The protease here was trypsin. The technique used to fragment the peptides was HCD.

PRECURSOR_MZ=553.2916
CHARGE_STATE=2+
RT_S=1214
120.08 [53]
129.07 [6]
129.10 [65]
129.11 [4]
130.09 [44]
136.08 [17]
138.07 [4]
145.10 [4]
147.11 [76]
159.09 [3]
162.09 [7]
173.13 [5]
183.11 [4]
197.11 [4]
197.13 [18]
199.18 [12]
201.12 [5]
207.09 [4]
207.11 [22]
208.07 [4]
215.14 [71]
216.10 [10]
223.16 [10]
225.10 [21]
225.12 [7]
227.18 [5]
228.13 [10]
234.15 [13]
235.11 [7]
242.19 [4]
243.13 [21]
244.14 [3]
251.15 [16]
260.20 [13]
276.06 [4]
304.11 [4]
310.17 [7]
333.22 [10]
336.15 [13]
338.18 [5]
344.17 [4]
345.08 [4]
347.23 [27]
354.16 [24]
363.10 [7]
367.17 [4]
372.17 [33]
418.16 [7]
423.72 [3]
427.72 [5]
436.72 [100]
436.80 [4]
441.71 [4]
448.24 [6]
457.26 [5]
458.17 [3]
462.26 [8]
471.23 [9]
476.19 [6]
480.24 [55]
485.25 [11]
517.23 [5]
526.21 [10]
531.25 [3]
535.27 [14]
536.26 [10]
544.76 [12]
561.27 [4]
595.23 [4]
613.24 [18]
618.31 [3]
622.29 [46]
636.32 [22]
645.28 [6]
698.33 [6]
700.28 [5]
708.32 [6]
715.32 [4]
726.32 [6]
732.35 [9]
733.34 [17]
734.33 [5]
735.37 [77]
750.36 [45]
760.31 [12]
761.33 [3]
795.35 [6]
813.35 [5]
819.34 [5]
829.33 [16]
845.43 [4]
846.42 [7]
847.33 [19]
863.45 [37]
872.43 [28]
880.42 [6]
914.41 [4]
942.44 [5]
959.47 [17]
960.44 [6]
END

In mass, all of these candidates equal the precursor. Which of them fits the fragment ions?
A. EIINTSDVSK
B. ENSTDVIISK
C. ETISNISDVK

A, namely EIINTSDVSK. How many b and y ions does each candidate match? 11 for A, 5 for B and 4 for C.

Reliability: 0.99
Peak labels:
m/z 147.11: y1
m/z 234.15: y2
m/z 333.22: y3
m/z 448.24: y4
m/z 535.27: y5
m/z 636.32: y6
m/z 750.36: y7
m/z 863.45: y8
m/z 243.13: b2
m/z 872.43: b8
m/z 959.47: b9
m/z 129.10: y1-18
m/z 130.09: y1-17
m/z 618.31: y6-18
m/z 732.35: y7-18
m/z 733.34: y7-17
m/z 367.17: y7-17(2+)
m/z 845.43: y8-18
m/z 846.42: y8-17
m/z 225.12: b2-18
m/z 942.44: b9-17
m/z 215.14: a2
m/z 304.11: int. TSD
m/z 418.16: int. NTSD
Likely co-fragmented peptide: FSHLC(cam)DSLK (2+), giving b2 235.11, y2 260.20, y3 347.23, b3 372.17, y4 462.26, b4 485.25, y5 622.29, b5 645.28, y6 735.37, b6 760.31